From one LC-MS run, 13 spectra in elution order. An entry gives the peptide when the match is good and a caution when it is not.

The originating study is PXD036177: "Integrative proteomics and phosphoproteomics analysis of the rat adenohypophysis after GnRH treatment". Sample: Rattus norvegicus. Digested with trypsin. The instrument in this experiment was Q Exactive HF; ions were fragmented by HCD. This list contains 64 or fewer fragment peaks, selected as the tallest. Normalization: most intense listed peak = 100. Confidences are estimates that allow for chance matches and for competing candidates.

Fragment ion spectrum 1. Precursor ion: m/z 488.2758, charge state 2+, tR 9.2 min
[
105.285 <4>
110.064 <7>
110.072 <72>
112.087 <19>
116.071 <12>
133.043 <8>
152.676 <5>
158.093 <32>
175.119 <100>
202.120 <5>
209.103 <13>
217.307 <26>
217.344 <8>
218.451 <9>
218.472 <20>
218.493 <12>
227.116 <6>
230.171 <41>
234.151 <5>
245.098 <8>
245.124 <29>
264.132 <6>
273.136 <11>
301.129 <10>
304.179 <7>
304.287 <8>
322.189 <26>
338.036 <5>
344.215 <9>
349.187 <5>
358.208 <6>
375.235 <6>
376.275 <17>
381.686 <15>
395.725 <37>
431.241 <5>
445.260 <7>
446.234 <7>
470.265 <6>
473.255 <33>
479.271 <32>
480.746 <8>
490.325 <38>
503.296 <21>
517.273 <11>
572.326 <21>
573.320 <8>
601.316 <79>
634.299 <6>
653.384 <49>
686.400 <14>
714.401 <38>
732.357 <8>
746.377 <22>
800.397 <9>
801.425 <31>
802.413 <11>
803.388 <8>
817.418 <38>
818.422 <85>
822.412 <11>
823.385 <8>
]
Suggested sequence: [TMT6plex]-GGEQISR, doubtful, 35%
Marked peaks:
* 112.087 = imm R-NH3
* 158.093 = y1-NH3+
* 175.119 = y1+
* 230.171 = tag ion
* 245.124 = y2-NH3+
* 344.215 = b2+
* 358.208 = y3-NH3+
* 375.235 = y3+
* 445.260 = a3+
* 473.255 = b3+
* 479.271 = parent-H2O++
* 503.296 = y4+
* 573.320 = a4+
* 601.316 = b4+
* 714.401 = b5+
* 801.425 = b6+

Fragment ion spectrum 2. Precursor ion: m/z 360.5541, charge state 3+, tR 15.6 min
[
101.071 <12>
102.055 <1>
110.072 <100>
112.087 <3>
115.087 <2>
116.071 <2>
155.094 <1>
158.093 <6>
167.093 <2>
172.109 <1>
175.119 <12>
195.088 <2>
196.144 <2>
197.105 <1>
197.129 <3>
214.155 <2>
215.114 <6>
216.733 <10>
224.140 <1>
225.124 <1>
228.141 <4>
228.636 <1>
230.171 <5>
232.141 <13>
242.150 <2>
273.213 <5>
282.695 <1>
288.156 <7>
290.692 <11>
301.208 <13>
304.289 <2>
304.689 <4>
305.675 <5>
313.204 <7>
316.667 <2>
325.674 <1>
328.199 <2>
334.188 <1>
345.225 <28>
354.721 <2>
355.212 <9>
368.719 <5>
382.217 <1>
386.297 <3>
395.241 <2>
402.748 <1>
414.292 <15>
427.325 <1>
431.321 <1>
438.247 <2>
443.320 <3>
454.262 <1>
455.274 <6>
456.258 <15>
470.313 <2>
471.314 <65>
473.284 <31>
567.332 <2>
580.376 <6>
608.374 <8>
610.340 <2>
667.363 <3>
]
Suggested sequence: no reliable match

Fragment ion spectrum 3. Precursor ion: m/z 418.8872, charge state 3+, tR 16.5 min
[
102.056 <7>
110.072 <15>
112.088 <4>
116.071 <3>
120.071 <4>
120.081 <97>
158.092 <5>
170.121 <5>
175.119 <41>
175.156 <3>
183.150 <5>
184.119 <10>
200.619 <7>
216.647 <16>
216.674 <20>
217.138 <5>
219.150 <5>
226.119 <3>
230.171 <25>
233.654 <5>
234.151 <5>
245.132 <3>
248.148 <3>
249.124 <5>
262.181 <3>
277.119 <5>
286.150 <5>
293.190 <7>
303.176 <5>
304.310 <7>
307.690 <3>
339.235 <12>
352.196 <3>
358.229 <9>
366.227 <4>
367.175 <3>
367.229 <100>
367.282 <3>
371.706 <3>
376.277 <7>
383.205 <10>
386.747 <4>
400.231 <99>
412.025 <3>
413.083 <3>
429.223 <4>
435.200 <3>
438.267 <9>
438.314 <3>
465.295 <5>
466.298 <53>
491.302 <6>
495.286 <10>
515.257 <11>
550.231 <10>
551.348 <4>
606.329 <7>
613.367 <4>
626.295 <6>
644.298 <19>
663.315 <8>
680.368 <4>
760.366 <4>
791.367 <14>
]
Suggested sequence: [TMT6plex]-AGHPLDMER, leaning, 75%
Marked peaks:
* 102.056 = imm E
* 110.072 = imm H
* 112.088 = imm R-NH3
* 158.092 = y1-NH3+
* 175.119 = y1+
* 230.171 = tag ion
* 248.148 = b3++
* 286.150 = y2-H2O+
* 358.229 = b2+
* 435.200 = y3+
* 495.286 = b3+
* 550.231 = y4+
* 663.315 = y5+
* 760.366 = y6+
Likely also present: [TMT6plex]-HVFEDPQR, charge 3, m/z 419.56; its peaks: y2+ 303.176, y3+ 400.231, b2+ 466.298, y4+ 515.257, b3+ 613.367, y5+ 644.298, y6+ 791.367

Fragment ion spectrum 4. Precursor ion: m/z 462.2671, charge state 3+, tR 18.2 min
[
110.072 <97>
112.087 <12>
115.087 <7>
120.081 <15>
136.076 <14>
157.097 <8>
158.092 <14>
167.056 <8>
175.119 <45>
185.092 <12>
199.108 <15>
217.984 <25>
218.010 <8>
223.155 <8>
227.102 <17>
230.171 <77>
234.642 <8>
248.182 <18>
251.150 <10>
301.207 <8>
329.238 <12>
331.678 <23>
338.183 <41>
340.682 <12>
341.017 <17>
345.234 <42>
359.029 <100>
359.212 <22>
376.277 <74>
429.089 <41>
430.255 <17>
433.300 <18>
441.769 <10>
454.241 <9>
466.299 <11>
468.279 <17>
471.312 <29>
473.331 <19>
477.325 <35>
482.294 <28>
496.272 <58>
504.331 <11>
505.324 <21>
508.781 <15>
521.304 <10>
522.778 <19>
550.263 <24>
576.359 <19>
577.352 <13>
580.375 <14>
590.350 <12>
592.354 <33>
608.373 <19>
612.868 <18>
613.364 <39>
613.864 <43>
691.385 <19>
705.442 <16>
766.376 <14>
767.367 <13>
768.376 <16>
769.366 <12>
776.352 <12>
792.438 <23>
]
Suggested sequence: [TMT6plex]-EHPSLDTK[TMT6plex], fairly confident, 90%
Theoretical neutral mass: 1383.7764 Da; Mass error: +2.2 ppm
Marked peaks:
* 110.072 = imm H
* 230.171 = tag ion
* 331.678 = b4-H2O++
* 340.682 = b4++
* 359.212 = b1+
* 376.277 = y1+
* 468.279 = a2+
* 477.325 = y2+
* 496.272 = b2+
* 592.354 = y3+
* 705.442 = y4+

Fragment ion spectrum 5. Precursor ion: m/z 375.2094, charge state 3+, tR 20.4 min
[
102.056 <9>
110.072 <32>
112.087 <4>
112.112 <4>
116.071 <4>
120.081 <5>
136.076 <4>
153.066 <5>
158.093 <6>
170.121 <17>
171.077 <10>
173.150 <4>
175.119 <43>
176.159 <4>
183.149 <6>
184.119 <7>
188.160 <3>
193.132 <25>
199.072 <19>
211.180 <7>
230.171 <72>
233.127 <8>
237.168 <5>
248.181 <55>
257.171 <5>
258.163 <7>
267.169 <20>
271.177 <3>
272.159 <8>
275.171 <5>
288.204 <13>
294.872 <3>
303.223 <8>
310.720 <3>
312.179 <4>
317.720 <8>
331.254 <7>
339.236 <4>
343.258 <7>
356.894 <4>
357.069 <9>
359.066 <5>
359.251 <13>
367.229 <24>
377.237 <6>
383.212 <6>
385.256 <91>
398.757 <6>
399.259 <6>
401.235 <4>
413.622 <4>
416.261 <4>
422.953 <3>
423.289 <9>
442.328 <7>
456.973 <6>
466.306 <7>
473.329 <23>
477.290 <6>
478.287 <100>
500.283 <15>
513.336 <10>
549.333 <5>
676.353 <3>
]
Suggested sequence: not identified

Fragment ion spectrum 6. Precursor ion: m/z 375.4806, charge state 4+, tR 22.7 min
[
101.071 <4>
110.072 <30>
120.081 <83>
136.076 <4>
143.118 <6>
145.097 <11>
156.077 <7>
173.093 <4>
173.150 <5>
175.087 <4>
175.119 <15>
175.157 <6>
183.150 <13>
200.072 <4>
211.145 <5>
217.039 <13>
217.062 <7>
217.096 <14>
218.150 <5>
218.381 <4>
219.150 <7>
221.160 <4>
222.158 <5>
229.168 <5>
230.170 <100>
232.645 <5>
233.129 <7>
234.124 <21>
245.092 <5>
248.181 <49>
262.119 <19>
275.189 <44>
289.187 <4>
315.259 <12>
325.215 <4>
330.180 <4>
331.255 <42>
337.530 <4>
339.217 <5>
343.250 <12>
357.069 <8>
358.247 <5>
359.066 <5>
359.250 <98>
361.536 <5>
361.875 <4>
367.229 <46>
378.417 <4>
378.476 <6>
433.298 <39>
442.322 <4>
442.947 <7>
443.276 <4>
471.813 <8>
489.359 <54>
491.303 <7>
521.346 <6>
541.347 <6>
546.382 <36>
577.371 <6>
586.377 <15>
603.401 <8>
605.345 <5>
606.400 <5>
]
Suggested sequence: unassigned

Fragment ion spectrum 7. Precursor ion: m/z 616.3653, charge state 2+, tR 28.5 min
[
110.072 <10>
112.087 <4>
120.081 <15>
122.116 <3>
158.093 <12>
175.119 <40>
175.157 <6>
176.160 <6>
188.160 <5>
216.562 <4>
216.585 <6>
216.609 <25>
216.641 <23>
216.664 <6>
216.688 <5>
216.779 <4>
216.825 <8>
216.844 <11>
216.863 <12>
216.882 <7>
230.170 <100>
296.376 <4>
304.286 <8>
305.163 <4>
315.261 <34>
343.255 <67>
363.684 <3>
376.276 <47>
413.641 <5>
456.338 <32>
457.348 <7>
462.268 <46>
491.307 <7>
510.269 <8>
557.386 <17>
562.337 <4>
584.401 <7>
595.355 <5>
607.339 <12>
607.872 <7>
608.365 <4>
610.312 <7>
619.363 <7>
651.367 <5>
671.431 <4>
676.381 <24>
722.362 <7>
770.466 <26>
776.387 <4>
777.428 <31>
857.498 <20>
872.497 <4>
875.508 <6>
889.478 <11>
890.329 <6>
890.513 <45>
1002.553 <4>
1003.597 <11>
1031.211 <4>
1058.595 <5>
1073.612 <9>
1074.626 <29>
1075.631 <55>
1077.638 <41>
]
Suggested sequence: [TMT6plex]-LLQADTSVR, tentative, 55%
Marked peaks:
* 112.087 = imm R-NH3
* 158.093 = y1-NH3+
* 175.119 = y1+
* 230.170 = tag ion
* 315.261 = a1+
* 343.255 = b1+
* 456.338 = b2+
* 462.268 = y4+
* 584.401 = b3+
* 770.466 = b5+
* 776.387 = y7+
* 889.478 = y8+

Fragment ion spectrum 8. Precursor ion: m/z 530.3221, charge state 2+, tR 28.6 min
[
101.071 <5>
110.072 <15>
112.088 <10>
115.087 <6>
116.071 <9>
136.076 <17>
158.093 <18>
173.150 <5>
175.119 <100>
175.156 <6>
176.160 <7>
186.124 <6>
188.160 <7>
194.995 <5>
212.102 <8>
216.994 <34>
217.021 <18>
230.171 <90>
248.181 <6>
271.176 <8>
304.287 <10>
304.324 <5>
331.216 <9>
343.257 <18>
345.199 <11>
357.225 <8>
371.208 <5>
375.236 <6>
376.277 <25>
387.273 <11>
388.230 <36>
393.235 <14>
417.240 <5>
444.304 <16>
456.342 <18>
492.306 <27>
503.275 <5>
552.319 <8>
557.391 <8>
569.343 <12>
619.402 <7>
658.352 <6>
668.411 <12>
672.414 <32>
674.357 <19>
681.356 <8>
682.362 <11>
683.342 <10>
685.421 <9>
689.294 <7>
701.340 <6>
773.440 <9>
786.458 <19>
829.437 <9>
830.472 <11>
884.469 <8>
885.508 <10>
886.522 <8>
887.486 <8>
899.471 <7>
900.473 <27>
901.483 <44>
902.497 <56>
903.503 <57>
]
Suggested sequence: [TMT6plex]-TILDNVR, leaning, 70%
Marked peaks:
* 112.088 = imm R-NH3
* 158.093 = y1-NH3+
* 175.119 = y1+
* 230.171 = tag ion
* 331.216 = b1+
* 371.208 = y3-NH3+
* 388.230 = y3+
* 444.304 = b2+
* 557.391 = b3+
* 672.414 = b4+
* 786.458 = b5+
* 885.508 = b6+

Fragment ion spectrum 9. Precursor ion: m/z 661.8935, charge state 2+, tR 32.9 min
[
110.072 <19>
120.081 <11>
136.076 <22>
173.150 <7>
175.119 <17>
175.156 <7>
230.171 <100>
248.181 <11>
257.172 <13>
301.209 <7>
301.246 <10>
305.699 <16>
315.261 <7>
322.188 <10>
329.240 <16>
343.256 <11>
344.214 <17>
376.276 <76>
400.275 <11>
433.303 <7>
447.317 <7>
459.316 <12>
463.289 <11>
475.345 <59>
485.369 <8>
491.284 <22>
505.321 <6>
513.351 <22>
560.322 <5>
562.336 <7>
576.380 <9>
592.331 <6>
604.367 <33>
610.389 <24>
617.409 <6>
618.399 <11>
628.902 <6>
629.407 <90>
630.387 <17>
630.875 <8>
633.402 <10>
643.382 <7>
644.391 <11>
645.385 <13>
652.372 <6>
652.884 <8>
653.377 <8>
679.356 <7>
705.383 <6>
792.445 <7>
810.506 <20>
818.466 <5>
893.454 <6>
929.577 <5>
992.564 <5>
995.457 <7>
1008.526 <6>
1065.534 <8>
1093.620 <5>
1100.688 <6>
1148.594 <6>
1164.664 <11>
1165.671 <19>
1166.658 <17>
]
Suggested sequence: [TMT6plex]-TC[Carbamidomethyl]TLLEK[TMT6plex], tentative, 50%
Marked peaks:
* 230.171 = tag ion
* 376.276 = y1+
* 505.321 = y2+
* 618.399 = y3+
* 652.884 = parent-H2O++
* 653.377 = parent-NH3++
* 705.383 = b4+
* 818.466 = b5+
* 992.564 = y6+

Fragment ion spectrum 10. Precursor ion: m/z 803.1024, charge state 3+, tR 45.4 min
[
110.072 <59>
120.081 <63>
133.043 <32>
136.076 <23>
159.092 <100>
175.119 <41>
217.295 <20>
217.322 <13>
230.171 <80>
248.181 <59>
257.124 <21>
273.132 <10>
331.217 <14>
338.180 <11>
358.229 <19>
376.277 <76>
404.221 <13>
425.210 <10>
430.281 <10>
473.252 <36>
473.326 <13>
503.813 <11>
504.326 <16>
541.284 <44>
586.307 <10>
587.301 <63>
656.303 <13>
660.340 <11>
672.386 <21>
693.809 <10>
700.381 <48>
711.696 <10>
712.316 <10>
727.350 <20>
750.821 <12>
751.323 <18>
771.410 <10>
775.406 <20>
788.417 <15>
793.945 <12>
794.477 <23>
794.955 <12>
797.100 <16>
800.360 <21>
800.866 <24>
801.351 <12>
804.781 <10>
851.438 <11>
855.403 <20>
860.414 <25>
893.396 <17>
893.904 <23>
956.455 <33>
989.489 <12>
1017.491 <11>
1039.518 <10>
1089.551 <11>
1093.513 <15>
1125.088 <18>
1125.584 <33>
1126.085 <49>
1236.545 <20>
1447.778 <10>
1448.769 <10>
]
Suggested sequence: no reliable match

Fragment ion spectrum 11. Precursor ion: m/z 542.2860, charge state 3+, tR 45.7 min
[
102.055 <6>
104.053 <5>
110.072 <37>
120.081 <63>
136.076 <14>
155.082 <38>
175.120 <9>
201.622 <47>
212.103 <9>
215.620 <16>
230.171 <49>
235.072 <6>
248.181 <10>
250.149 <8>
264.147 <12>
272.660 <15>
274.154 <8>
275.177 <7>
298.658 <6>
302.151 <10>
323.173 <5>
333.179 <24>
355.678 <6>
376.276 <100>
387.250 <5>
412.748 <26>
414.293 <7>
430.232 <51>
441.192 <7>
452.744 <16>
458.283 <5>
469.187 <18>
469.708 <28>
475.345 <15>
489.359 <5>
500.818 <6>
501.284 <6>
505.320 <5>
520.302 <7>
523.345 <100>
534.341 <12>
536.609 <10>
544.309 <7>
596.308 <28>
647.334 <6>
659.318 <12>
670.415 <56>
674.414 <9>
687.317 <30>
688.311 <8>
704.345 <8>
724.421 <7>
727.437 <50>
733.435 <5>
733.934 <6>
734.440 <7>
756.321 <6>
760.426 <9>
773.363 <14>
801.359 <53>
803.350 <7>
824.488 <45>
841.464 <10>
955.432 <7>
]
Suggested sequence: no reliable match

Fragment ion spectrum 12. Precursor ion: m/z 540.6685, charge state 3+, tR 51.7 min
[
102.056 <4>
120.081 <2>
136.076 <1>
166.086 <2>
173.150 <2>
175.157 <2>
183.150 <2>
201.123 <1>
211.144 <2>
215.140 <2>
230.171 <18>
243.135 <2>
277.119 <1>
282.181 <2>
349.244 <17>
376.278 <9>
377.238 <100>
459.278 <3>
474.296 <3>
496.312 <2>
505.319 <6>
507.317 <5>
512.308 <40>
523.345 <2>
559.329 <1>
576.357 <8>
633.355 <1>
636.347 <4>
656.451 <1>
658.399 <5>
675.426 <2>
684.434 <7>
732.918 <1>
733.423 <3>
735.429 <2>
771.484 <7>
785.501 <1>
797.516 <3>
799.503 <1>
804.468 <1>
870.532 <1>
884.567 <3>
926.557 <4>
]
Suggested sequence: no peptide assigned

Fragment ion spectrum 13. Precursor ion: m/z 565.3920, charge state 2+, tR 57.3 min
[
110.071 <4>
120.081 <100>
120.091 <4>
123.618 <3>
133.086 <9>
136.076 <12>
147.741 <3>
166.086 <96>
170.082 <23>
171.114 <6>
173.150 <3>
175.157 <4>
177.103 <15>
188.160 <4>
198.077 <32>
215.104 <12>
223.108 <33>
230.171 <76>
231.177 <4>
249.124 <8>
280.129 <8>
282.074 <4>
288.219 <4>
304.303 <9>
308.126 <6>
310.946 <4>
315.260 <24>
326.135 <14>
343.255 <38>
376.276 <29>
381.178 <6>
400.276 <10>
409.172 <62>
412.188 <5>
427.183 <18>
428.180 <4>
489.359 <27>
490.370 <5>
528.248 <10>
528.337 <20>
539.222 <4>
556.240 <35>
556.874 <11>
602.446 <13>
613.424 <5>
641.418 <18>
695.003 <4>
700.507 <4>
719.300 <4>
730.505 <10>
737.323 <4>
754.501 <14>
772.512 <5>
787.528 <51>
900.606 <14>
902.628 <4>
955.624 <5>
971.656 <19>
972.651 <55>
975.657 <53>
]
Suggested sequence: no reliable match